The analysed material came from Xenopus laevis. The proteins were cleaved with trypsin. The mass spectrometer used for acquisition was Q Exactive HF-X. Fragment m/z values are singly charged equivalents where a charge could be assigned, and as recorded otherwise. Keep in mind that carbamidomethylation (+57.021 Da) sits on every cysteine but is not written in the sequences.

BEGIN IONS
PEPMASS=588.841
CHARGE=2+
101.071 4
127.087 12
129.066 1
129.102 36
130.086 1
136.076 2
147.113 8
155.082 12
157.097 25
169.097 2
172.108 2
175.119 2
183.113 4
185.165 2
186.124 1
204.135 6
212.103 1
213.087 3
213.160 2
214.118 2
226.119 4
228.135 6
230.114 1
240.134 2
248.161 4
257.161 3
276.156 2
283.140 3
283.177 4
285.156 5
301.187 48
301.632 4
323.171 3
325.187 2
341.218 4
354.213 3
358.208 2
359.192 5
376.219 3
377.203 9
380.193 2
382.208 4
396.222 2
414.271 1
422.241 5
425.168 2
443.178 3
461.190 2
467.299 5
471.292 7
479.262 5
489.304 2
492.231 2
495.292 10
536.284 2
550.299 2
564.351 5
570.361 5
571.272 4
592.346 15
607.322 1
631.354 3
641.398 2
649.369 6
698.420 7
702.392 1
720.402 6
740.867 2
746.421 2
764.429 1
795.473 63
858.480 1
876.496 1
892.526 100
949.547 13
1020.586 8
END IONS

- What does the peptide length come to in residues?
  Residues: 14.

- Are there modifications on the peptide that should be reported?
  No modification to report.

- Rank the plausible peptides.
  GVAGPPGAVGLPGK
Probability: 99%

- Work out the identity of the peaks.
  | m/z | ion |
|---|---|
| 892.526 | y10+ |
| 795.473 | y9+ |
| 301.187 | y3+ |
| 129.102 | a2+ |
| 157.097 | b2+ |
| 949.547 | y11+ |
| 127.087 | internal GP-CO |
| 155.082 | internal GP |
| 495.292 | internal PGAVGL |
| 147.113 | y1+ |
| 1020.586 | y12+ |
| 698.420 | y8+ |
| 471.292 | y5+ |
| 228.135 | b3+ |
| 204.135 | y2+ |
| 570.361 | y6+ |
| 479.262 | b6+ |
| 422.241 | internal PPGAV |
| 285.156 | b4+ |
| 283.177 | y3-H2O+ |
| 382.208 | b5+ |
| 226.119 | internal AGP |
| 341.218 | internal AVGL |
| 101.071 | internal AG-CO |
| 257.161 | a4+ |
| 323.171 | internal AGPP |
| 354.213 | a5+ |
| 641.398 | y7+ |
| 536.284 | b7+ |
| 325.187 | internal VAGP |
| 129.066 | internal AG |
| 130.086 | y1-NH3+ |
| 414.271 | y4+ |
| 876.496 | b11+ |
| 186.124 | y2-H2O+ |
| 858.480 | b11-H2O+ |
| 607.322 | b8+ |